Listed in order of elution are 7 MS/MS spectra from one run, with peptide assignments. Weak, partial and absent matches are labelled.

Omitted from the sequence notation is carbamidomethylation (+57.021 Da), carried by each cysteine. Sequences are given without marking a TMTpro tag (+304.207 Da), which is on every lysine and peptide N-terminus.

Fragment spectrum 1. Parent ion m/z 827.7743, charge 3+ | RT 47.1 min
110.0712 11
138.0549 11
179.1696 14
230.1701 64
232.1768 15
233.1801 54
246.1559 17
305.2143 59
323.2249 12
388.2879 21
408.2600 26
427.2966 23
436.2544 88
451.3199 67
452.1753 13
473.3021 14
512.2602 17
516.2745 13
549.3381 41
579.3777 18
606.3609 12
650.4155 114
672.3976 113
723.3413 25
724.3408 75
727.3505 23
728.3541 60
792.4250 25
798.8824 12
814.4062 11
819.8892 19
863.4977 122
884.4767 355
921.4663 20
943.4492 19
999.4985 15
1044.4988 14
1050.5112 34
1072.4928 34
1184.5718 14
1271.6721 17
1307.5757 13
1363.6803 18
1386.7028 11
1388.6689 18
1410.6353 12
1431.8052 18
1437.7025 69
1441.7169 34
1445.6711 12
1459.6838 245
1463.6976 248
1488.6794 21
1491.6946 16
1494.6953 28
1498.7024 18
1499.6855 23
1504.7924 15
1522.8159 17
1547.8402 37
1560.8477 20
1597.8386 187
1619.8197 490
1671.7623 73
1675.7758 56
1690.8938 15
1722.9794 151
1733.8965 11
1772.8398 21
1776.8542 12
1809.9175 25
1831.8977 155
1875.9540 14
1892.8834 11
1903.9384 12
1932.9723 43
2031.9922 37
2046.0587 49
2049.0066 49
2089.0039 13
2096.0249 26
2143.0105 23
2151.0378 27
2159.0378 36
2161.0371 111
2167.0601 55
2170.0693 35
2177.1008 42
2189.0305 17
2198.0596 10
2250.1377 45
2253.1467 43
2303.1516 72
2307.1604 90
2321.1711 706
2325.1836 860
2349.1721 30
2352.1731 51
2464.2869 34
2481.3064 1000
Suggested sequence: MLGGEEEKDPDAQK plus a sodium ion in place of a proton (+21.982 Da), site not determined 0.90
Annotation: [(305.2143, "cleaved tag"), (408.2600, "a1"), (436.2544, "b1"), (451.3199, "y1"), (549.3381, "b2"), (579.3777, "y2"), (606.3609, "b3"), (650.4155, "y3"), (792.4250, "b5"), (884.4767, "y5"), (921.4663, "b6"), (999.4985, "y6"), (1050.5112, "b7"), (1431.8052, "y7"), (1560.8477, "y8"), (1597.8386, "b9"), (1831.8977, "b11"), (1875.9540, "y11"), (1932.9723, "y12"), (2046.0587, "y13"), (2481.3064, "prec")]

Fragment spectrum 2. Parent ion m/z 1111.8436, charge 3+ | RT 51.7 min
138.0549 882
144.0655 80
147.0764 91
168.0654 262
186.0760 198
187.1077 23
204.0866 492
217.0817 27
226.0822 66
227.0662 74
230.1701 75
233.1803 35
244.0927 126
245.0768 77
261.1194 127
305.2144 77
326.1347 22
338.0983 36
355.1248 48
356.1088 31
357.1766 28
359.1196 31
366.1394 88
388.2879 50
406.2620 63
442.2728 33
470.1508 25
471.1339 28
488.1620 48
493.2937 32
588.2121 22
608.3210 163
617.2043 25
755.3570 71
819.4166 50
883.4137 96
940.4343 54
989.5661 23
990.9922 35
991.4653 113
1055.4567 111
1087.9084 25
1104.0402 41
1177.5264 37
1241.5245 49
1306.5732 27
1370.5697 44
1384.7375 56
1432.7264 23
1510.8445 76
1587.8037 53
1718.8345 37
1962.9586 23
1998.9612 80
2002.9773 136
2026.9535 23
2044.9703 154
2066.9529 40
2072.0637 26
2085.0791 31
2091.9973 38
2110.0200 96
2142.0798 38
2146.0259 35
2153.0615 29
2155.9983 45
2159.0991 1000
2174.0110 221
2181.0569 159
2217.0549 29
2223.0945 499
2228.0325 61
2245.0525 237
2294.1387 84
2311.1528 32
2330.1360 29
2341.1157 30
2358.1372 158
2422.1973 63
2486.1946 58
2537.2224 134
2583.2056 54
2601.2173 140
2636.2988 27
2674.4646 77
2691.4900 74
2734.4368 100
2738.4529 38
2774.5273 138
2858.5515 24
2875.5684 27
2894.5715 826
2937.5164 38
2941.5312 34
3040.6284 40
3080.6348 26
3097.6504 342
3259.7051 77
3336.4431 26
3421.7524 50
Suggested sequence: TSDM(ox)QGDGEEQNKEALQDVEDENQ 0.99
Modifications: oxidation on M4; Mass error: +0.2 ppm; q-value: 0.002; Order not fixed by the main ion series: G8-E9, Q11-K13, V19-E22
Annotation: [(147.0764, "y1"), (244.0927, "y2-NH3"), (261.1194, "y2"), (305.2144, "cleaved tag"), (357.1766, "internal LQD"), (359.1196, "internal DEN"), (406.2620, "b1"), (488.1620, "y4-NH3"), (493.2937, "b2"), (608.3210, "b3"), (617.2043, "y5-NH3"), (755.3570, "b4"), (819.4166, "b5-CH4SO"), (883.4137, "b5"), (940.4343, "b6"), (991.4653, "b7-CH4SO"), (1055.4567, "b7"), (1177.5264, "b9-CH4SO"), (1241.5245, "b9"), (1306.5732, "b10-CH4SO"), (1370.5697, "b10"), (2026.9535, "b13-H2O"), (2044.9703, "b13"), (2110.0200, "b14-CH4SO"), (2146.0259, "a14"), (2155.9983, "b14-H2O"), (2174.0110, "b14"), (2181.0569, "b15-CH4SO"), (2217.0549, "a15"), (2228.0325, "b15-NH3"), (2245.0525, "b15"), (2294.1387, "b16-CH4SO"), (2330.1360, "a16"), (2341.1157, "b16-NH3"), (2358.1372, "b16"), (2422.1973, "b17-CH4SO"), (2486.1946, "b17"), (2537.2224, "b18-CH4SO"), (2583.2056, "b18-H2O"), (2601.2173, "b18"), (2636.2988, "b19-CH4SO")]

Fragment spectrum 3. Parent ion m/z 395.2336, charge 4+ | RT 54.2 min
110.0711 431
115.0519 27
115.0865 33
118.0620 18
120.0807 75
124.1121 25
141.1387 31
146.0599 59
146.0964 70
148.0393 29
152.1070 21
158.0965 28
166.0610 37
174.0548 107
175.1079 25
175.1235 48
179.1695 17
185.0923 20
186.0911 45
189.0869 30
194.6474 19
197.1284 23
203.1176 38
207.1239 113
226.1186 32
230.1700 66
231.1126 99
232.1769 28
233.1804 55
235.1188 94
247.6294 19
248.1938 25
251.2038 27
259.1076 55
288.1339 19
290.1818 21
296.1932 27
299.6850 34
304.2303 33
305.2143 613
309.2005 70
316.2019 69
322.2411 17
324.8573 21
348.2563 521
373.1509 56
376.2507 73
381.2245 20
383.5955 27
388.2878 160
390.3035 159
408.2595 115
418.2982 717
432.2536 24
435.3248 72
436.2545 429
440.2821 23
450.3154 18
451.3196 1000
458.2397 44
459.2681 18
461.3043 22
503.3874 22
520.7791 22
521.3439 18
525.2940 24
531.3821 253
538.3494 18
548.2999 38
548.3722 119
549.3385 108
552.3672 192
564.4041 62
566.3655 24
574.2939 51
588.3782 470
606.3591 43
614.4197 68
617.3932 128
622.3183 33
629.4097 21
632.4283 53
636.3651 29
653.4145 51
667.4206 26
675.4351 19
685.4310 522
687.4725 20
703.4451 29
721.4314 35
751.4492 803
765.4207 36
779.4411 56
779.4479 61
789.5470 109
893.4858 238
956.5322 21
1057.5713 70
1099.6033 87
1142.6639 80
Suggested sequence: MLT(-h2o)FNPHK 0.85
Modifications: dehydration on T3; Mass error: +0.5 ppm; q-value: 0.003; Order not fixed by the main ion series: T3-F4
Annotation: [(110.0711, "imm(H)"), (120.0807, "imm(F)"), (305.2143, "cleaved tag"), (408.2595, "a1"), (436.2545, "b1"), (451.3196, "y1"), (458.2397, "internal LT(-h2o)FN"), (521.3439, "a2"), (549.3385, "b2"), (588.3782, "y2"), (667.4206, "y3-H2O"), (685.4310, "y3"), (751.4492, "a4"), (779.4479, "b4"), (893.4858, "b5"), (1142.6639, "y7")]

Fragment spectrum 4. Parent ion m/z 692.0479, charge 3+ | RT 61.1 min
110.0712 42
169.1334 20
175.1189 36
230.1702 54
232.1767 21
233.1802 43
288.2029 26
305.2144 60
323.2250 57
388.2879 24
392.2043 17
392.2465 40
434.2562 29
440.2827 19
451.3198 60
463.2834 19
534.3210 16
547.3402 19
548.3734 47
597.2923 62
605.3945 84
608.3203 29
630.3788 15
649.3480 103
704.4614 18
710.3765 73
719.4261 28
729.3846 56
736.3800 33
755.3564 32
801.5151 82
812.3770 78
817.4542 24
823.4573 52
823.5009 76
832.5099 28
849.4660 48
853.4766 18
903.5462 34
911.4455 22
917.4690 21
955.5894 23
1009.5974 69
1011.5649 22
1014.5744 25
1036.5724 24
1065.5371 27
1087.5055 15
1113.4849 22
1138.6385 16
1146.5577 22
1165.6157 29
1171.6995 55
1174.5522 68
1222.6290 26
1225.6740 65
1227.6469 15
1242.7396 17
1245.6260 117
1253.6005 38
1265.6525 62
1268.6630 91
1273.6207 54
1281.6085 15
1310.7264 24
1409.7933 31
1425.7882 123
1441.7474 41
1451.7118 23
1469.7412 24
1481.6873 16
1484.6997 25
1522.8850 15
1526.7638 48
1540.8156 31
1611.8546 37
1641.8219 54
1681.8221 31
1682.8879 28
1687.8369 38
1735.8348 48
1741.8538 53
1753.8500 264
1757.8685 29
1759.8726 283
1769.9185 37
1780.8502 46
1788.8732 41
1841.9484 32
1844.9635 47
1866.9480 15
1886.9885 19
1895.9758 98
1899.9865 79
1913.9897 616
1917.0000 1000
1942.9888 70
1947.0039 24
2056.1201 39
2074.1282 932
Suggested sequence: no peptide assigned

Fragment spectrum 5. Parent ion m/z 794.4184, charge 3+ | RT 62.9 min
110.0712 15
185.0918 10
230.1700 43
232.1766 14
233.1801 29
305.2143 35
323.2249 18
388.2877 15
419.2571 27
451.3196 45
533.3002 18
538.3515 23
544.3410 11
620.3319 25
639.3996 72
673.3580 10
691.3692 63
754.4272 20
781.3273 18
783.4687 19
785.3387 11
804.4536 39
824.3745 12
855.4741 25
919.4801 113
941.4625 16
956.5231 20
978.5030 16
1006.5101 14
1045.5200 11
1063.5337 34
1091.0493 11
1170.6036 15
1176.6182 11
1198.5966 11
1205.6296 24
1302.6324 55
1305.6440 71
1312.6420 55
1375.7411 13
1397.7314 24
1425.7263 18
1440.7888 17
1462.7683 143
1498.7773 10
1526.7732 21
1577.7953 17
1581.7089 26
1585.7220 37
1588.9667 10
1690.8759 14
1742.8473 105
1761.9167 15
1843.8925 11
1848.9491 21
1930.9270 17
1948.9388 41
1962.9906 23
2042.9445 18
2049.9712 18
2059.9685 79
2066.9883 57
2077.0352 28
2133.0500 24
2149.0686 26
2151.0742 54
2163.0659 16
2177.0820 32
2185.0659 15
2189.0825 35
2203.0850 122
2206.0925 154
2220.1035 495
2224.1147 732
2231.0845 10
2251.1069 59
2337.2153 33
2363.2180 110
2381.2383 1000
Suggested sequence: unknown

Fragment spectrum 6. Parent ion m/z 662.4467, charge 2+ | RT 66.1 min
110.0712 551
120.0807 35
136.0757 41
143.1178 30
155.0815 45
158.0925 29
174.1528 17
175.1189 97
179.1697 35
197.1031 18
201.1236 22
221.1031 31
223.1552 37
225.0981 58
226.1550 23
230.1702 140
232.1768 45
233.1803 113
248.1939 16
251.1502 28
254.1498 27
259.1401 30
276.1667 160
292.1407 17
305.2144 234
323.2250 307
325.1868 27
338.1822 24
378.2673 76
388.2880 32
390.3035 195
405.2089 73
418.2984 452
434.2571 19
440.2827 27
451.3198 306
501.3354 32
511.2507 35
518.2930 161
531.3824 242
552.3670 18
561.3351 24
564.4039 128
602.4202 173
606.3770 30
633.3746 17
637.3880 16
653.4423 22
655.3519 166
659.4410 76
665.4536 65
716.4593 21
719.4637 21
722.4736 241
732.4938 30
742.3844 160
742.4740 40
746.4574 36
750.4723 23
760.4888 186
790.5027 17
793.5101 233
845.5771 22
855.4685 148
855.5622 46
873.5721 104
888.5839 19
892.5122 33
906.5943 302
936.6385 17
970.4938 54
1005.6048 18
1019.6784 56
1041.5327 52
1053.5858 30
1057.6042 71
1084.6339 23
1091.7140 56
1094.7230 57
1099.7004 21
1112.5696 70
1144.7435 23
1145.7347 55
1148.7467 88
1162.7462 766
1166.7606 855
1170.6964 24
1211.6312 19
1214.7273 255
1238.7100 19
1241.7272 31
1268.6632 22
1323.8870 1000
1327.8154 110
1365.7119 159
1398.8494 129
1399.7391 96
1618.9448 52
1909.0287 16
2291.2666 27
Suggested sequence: ILAGTIK 0.99
Modifications: only the fixed ones; Mass error: +0.4 ppm; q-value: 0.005; Order not fixed by the main ion series: none
Annotation: [(305.2144, "cleaved tag"), (390.3035, "a1"), (418.2984, "b1"), (451.3198, "y1"), (531.3824, "b2"), (564.4039, "y2"), (602.4202, "b3"), (653.4423, "prec-H2O++"), (659.4410, "b4"), (665.4536, "y3"), (722.4736, "y4"), (732.4938, "a5"), (742.4740, "b5-H2O"), (760.4888, "b5"), (793.5101, "y5"), (845.5771, "a6"), (855.5622, "b6-H2O"), (873.5721, "b6"), (888.5839, "y6-H2O"), (906.5943, "y6"), (1323.8870, "prec")]

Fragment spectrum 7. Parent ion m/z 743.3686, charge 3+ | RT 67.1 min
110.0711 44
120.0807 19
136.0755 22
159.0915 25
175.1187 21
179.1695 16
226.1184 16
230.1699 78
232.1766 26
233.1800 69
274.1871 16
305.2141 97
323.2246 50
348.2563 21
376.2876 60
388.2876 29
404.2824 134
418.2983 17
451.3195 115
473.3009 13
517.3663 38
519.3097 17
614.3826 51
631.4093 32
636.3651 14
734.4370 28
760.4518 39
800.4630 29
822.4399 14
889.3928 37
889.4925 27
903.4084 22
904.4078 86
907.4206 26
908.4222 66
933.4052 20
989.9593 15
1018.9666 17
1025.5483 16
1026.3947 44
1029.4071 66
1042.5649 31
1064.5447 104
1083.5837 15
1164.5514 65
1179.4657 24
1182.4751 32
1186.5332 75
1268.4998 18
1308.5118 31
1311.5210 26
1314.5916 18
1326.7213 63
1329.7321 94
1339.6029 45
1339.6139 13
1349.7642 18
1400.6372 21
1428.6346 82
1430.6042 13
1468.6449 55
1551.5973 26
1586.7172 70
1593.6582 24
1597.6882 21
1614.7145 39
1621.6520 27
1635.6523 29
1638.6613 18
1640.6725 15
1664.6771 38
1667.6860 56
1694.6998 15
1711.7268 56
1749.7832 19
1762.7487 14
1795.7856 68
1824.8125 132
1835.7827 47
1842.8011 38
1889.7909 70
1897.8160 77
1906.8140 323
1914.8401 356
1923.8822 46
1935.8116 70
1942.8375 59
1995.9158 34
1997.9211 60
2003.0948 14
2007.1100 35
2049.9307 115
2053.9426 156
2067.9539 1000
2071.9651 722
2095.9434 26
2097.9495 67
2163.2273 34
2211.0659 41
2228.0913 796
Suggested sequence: VLNEECDQNWYK + a sodium ion in place of a proton (+21.982 Da) (site open) 0.90
Annotation: [(136.0755, "imm(Y)"), (159.0915, "imm(W)"), (305.2141, "cleaved tag"), (376.2876, "a1"), (404.2824, "b1"), (451.3195, "y1"), (517.3663, "b2"), (614.3826, "y2"), (631.4093, "b3"), (760.4518, "b4"), (800.4630, "y3"), (889.4925, "b5"), (1042.5649, "y5"), (1186.5332, "b7"), (1314.5916, "b8"), (1339.6029, "y7"), (1400.6372, "a9"), (1428.6346, "b9"), (1468.6449, "y8"), (1586.7172, "a10"), (1597.6882, "y9"), (1614.7145, "b10"), (1694.6998, "y10-NH3"), (1711.7268, "y10"), (1824.8125, "y11"), (2228.0913, "prec")]

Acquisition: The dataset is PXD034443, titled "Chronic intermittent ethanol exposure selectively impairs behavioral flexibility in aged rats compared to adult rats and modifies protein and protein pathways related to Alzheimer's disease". Organism: Rattus norvegicus. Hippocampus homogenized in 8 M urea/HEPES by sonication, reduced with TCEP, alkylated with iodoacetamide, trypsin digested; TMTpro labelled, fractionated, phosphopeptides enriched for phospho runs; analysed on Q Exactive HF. The sample: material: hippocampus; time: aged (70 weeks old at start); tmt mix: ethanol gavage and water gavage rats; fraction: 22. Protein digestion was performed with trypsin. Mass spectrometer: Q Exactive HF.